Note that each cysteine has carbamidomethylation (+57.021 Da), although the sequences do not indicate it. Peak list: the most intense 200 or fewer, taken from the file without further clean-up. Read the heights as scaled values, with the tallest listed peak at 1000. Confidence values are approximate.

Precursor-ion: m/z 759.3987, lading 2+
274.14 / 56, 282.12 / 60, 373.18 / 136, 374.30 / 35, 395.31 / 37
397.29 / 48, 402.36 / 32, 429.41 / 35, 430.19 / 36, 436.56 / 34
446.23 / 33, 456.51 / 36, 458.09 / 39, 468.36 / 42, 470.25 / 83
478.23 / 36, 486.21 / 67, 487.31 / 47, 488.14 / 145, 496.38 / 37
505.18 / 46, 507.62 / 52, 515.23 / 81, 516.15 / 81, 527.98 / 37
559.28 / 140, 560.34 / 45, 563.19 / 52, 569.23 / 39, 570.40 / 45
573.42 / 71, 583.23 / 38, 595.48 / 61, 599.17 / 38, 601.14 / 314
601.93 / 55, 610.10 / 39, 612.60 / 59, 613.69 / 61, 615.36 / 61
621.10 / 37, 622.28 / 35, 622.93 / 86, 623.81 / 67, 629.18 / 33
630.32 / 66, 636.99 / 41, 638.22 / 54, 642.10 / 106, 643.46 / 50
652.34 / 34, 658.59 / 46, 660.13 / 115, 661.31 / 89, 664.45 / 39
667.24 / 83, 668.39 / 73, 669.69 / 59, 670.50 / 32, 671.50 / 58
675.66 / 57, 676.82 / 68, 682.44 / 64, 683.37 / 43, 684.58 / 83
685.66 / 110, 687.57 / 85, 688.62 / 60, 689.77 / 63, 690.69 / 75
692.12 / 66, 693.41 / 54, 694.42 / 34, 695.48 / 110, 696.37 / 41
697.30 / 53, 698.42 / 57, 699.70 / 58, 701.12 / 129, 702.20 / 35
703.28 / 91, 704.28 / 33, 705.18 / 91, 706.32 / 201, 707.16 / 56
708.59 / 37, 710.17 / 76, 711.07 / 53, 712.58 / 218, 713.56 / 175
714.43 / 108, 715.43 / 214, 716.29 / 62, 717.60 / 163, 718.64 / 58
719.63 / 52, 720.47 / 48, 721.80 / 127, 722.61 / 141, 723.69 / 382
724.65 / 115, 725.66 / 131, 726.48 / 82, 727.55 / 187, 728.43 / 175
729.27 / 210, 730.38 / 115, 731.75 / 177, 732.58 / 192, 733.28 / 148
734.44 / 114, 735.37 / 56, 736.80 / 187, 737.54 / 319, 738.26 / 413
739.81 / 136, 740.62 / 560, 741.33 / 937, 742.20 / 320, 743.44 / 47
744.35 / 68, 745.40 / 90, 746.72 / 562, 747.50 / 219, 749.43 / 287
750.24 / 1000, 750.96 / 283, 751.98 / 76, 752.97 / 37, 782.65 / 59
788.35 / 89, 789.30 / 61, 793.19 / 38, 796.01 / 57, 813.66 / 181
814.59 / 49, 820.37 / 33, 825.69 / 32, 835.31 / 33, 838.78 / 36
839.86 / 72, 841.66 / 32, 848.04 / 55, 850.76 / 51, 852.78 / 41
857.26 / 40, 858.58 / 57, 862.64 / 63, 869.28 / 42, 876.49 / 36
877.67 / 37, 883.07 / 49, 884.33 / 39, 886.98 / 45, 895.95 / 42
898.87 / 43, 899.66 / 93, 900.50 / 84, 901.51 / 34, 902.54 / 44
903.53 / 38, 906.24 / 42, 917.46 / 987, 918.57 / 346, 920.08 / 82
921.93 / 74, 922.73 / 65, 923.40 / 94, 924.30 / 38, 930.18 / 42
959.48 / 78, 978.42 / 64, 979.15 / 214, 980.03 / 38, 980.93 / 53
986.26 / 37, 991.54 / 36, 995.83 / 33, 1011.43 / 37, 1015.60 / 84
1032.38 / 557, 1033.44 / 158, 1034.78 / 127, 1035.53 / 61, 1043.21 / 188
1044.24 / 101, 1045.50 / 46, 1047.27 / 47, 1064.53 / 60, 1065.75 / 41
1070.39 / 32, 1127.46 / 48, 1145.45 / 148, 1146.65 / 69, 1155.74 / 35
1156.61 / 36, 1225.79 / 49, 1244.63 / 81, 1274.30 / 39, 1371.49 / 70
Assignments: 630.32 y5, 917.46 y8, 601.14 b5, 1371.49 b12, 583.23 b5-H2O, 373.18 y3 or b3, 1032.38 y9 or b9, 1145.45 y10 or b10, 750.24 prec-H2O^2, 918.57 y8 13C
Best candidate: VCLP[Oxidation]DSSIK[Oxidation]LP[Oxidation]P[Oxidation]K 98%
Mods: oxidation on P4, oxidation on K9, oxidation on P11 and oxidation on P12
Molecular formula: C65H112N16O23S
Calculated mass: 1516.7807 Da
Mass error: +1.4 ppm
Share of listed intensity explained: 18%
Cleavages seen: 3 of 12
Protein match: Transmembrane protease serine 11F (TMPRSS11F, Q6ZWK6)
Organism: Homo sapiens
Neutral mass: 1516.783 Da

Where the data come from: This sample is of Homo sapiens origin. Recorded for this sample: strain: BT474; material: isolated integrin-associated adhesion complexes. Measured on LTQ FT. Fragments were measured at unit resolution, so match them within 0.5 m/z.